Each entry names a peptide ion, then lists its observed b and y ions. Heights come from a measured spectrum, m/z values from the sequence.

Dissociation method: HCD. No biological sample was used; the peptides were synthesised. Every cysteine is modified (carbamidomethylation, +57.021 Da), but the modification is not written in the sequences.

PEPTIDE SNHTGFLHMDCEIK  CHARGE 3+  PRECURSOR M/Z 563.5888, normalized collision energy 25
Masse 147.113 Int. 290 (y1)
Masse 202.082 Int. 246 (b2)
Masse 260.197 Int. 522 (y2)
Masse 339.141 Int. 188 (b3)
Masse 440.189 Int. 116 (b4)
Masse 447.714 Int. 420 (b8^2+)
Masse 466.702 Int. 493 (y7^2+)
Masse 513.235 Int. 87 (b9^2+)
Masse 549.270 Int. 159 (y4)
Masse 570.748 Int. 145 (b10^2+)
Masse 625.289 Int. 290 (y10^2+)
Masse 644.279 Int. 130 (b6)
Masse 650.763 Int. 87 (b11^2+)
Masse 664.297 Int. 290 (y5)
Masse 675.813 Int. 1000 (y11^2+)
Masse 715.285 Int. 957 (b12^2+)
Masse 744.342 Int. 797 (y12^2+)
Masse 757.363 Int. 275 (b7)
Masse 771.827 Int. 188 (b13^2+)
Masse 795.338 Int. 580 (y6)
Masse 894.422 Int. 58 (b8)
Masse 932.396 Int. 145 (y7)
Masse 1429.562 Int. 29 (b12)

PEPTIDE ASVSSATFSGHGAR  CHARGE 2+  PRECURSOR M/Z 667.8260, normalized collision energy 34
Masse 159.076 Int. 140 (b2)
Masse 175.119 Int. 150 (y1)
Masse 246.156 Int. 20 (y2)
Masse 258.145 Int. 50 (b3)
Masse 303.178 Int. 90 (y3)
Masse 345.177 Int. 80 (b4)
Masse 366.183 Int. 40 (y7^2+)
Masse 416.707 Int. 80 (y8^2+)
Masse 440.236 Int. 60 (y4)
Masse 452.225 Int. 20 (y9^2+)
Masse 495.741 Int. 50 (y10^2+)
Masse 497.258 Int. 190 (y5)
Masse 539.257 Int. 170 (y11^2+)
Masse 584.290 Int. 380 (y6)
Masse 588.791 Int. 20 (y12^2+)
Masse 731.358 Int. 420 (y7)
Masse 832.406 Int. 620 (y8)
Masse 903.443 Int. 490 (y9)
Masse 990.475 Int. 520 (y10)
Masse 1077.507 Int. 1000 (y11)
Masse 1176.576 Int. 60 (y12)

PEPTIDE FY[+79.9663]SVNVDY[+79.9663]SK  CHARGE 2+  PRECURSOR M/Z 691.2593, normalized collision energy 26
Masse 147.113 Int. 50 (y1)
Masse 234.145 Int. 10 (y2)
Masse 391.105 Int. 170 (b2)
Masse 477.174 Int. 40 (y3)
Masse 478.137 Int. 70 (b3)
Masse 577.206 Int. 50 (b4)
Masse 592.201 Int. 120 (y4)
Masse 691.270 Int. 1000 (y5)
Masse 790.317 Int. 10 (b6)
Masse 805.313 Int. 140 (y6)
Masse 904.381 Int. 50 (y7)
Masse 991.413 Int. 230 (y8)
Masse 1234.443 Int. 40 (y9)

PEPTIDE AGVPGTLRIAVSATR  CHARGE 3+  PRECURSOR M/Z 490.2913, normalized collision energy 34
Masse 129.066 Int. 20 (b2)
Masse 175.119 Int. 50 (y1)
Masse 228.134 Int. 30 (b3)
Masse 434.236 Int. 50 (y4)
Masse 493.809 Int. 30 (y9^2+)
Masse 533.304 Int. 30 (y5)
Masse 544.333 Int. 90 (y10^2+)
Masse 572.844 Int. 480 (y11^2+)
Masse 604.341 Int. 40 (y6)
Masse 621.370 Int. 1000 (y12^2+)
Masse 670.904 Int. 10 (y13^2+)
Masse 699.415 Int. 30 (y14^2+)
Masse 717.425 Int. 20 (y7)

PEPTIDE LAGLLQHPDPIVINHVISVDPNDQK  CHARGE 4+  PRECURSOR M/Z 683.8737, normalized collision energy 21
Masse 185.128 Int. 309 (b2)
Masse 242.150 Int. 74 (b3)
Masse 275.171 Int. 29 (y2)
Masse 355.234 Int. 59 (b4)
Masse 468.318 Int. 29 (b5)
Masse 473.261 Int. 44 (b9^2+)
Masse 540.307 Int. 29 (b15^3+)
Masse 573.330 Int. 88 (b16^3+)
Masse 596.660 Int. 29 (y16^3+)
Masse 601.294 Int. 118 (y5)
Masse 611.024 Int. 29 (b17^3+)
Masse 667.353 Int. 29 (y18^3+)
Masse 711.400 Int. 29 (b20^3+)
Masse 713.039 Int. 29 (y19^3+)
Masse 716.321 Int. 29 (y6)
Masse 733.436 Int. 15 (b7)
Masse 755.726 Int. 74 (y20^3+)
Masse 789.418 Int. 29 (y14^2+)
Masse 793.420 Int. 191 (y21^3+)
Masse 831.115 Int. 44 (y22^3+)
Masse 850.122 Int. 1000 (y23^3+)
Masse 859.491 Int. 15 (b16^2+)
Masse 873.801 Int. 338 (y24^3+)
Masse 894.486 Int. 59 (y16^2+)
Masse 902.421 Int. 44 (y8)
Masse 1000.526 Int. 44 (y18^2+)
Masse 1015.505 Int. 103 (y9)

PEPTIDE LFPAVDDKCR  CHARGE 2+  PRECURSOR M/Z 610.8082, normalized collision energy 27
Masse 261.160 Int. 50 (b2)
Masse 396.687 Int. 20 (y6^2+)
Masse 432.206 Int. 20 (y7^2+)
Masse 463.245 Int. 20 (y3)
Masse 480.732 Int. 1000 (y8^2+)
Masse 554.266 Int. 80 (y9^2+)
Masse 578.271 Int. 30 (y4)
Masse 693.298 Int. 40 (y5)
Masse 792.367 Int. 60 (y6)
Masse 863.404 Int. 40 (y7)
Masse 960.457 Int. 190 (y8)

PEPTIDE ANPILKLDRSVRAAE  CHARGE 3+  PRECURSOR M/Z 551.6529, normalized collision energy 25
Masse 148.060 Int. 34 (y1)
Masse 186.087 Int. 203 (b2)
Masse 394.722 Int. 34 (y7^2+)
Masse 508.778 Int. 51 (y9^2+)
Masse 572.825 Int. 68 (y10^2+)
Masse 629.367 Int. 203 (y11^2+)
Masse 685.909 Int. 85 (y12^2+)
Masse 734.436 Int. 1000 (y13^2+)

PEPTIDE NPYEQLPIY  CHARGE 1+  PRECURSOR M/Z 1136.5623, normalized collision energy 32
Masse 212.103 Int. 200 (b2)
Masse 295.165 Int. 50 (y2)
Masse 375.166 Int. 520 (b3)
Masse 392.218 Int. 450 (y3)
Masse 504.209 Int. 810 (b4)
Masse 505.302 Int. 150 (y4)
Masse 632.267 Int. 1000 (b5)
Masse 745.352 Int. 540 (b6)
Masse 842.404 Int. 40 (b7)
Masse 955.488 Int. 10 (b8)

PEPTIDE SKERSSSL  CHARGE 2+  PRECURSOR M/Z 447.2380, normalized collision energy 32
Masse 132.102 Int. 160 (y1)
Masse 216.134 Int. 90 (b2)
Masse 219.134 Int. 130 (y2)
Masse 294.659 Int. 20 (b5^2+)
Masse 306.166 Int. 20 (y3)
Masse 338.175 Int. 50 (b6^2+)
Masse 345.177 Int. 30 (b3)
Masse 381.691 Int. 100 (b7^2+)
Masse 403.722 Int. 150 (y7^2+)
Masse 501.278 Int. 30 (b4)
Masse 549.299 Int. 160 (y5)
Masse 588.310 Int. 40 (b5)
Masse 675.342 Int. 120 (b6)
Masse 678.342 Int. 1000 (y6)
Masse 762.374 Int. 150 (b7)
Masse 806.437 Int. 40 (y7)